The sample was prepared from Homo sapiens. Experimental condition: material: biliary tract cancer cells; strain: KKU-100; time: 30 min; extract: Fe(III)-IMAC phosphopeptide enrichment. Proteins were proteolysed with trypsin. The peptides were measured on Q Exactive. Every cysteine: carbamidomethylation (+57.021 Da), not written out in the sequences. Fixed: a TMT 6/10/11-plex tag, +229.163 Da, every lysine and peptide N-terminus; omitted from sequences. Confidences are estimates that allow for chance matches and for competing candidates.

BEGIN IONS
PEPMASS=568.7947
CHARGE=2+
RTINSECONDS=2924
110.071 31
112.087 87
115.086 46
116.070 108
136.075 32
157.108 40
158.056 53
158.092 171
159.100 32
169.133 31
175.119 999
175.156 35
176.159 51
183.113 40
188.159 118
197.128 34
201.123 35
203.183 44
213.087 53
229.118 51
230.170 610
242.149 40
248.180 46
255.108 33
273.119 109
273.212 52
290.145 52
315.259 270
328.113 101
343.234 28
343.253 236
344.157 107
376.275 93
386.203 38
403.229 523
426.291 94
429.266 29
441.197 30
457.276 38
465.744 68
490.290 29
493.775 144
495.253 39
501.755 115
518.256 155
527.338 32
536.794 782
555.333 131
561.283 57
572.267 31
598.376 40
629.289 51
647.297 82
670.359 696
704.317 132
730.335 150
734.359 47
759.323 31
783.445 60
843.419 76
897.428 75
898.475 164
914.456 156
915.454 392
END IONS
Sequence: LM(ox)EDLDR, probability 99%
Modifications: oxidation on M2
Monoisotopic mass: 1135.5746 Da
Mass error: +0.2 ppm
Intensity explained: 67%
Bond coverage: 6 of 6
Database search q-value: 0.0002
Source protein: Protein S100-A6 (S100A6, P06703)
Measured neutral mass: 1135.575 Da
Order not fixed by the main ion series: none
Identified fragments: 112.087 [immonium R-NH3], 157.108 [y1-H2O], 158.092 [y1-NH3], 175.119 [y1], 230.170 [tag ion], 273.119 [y2-NH3], 290.145 [y2], 315.259 [a1], 343.253 [b1], 386.203 [y3-NH3], 403.229 [y3], 426.291 [b2-CH4SO], 490.290 [b2], 518.256 [y4], 536.794 [precursor-CH4SO^2], 555.333 [b3-CH4SO], 629.289 [y5-H2O], 647.297 [y5], 670.359 [b4-CH4SO], 730.335 [y6-CH4SO], 734.359 [b4], 783.445 [b5-CH4SO], 898.475 [b6-CH4SO]